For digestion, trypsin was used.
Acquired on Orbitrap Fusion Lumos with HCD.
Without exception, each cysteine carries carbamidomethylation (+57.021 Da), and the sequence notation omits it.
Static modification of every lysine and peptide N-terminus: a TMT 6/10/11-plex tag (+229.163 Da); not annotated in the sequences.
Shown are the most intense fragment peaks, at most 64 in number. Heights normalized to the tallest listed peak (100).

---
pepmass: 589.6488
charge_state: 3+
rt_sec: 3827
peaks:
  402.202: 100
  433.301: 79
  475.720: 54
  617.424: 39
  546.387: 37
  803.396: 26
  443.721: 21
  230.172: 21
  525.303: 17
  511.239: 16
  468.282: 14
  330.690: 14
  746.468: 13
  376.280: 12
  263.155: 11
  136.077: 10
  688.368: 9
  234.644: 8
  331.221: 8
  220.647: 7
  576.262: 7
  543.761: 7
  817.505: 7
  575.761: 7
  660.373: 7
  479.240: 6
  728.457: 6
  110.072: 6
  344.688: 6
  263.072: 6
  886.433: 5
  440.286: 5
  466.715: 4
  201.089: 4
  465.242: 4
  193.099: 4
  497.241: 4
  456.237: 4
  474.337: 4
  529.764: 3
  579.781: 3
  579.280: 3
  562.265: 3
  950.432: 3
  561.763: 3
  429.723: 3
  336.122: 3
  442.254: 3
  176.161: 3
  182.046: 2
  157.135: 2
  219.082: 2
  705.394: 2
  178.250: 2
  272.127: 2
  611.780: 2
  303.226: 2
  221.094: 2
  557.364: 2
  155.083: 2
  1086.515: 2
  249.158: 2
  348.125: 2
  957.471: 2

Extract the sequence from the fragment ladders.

For the precursor at m/z 589.6488 in charge state 3+, the neutral mass is 1765.925 Da.

In the y series, reading runs from the C-terminus and begins at water plus a proton (19.018):
y1 376.280: +357.262 = K(+229.16)
y2 433.301: +57.021 = G
y3 546.387: +113.086 = L/I
y4 617.424: +71.037 = A
y5 746.468: +129.044 = E
y6 817.505: +71.037 = A
From: last y ion; to: whole peptide (MH+); difference: 949.43 = unidentified residues

The b ions, taken from the N-terminus, build up from a proton (1.007):
b1 331.221: +330.214 = T with the terminal +229.16
b2 468.282: +137.061 = H
b3 525.303: +57.021 = G
b4 688.368: +163.065 = Y
b5 803.396: +115.028 = D
b6 950.432: +147.036 = M(+15.99)

Match = THGYDM[+15.9949]AEALGK, mass (calc.) = 1765.907 Da. The ladders do not distinguish L from I.

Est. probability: 99%
Peaks accounted for: Imm-H = 110.072 | Imm-Y = 136.077 | GY-CO internal = 193.099 | AE internal = 201.089 | M[+15.9949]A internal = 219.082 | GY internal = 221.094 | intact tag = 230.172 | b2++ = 234.644 | DM[+15.9949] internal = 263.072 | b3++ = 263.155 | AEA internal = 272.127 | a1 = 303.226 | b1 = 331.221 | GYD internal = 336.122 | b4++ = 344.688 | M[+15.9949]AE internal = 348.125 | y1 = 376.280 | b5++ = 402.202 | y2 = 433.301 | a2 = 440.286 | b6-H2O++ = 466.715 | b2 = 468.282 | b6++ = 475.720 | b7++ = 511.239 | b3 = 525.303 | y3 = 546.387 | b8++ = 575.761 | b8++ isotope = 576.262 | y4 = 617.424 | a4 = 660.373 | b4 = 688.368 | y5-H2O = 728.457 | y5 = 746.468 | b5 = 803.396 | y6 = 817.505 | b6-CH4SO = 886.433 | b6 = 950.432 | b7-CH4SO = 957.471 | b8-CH4SO = 1086.515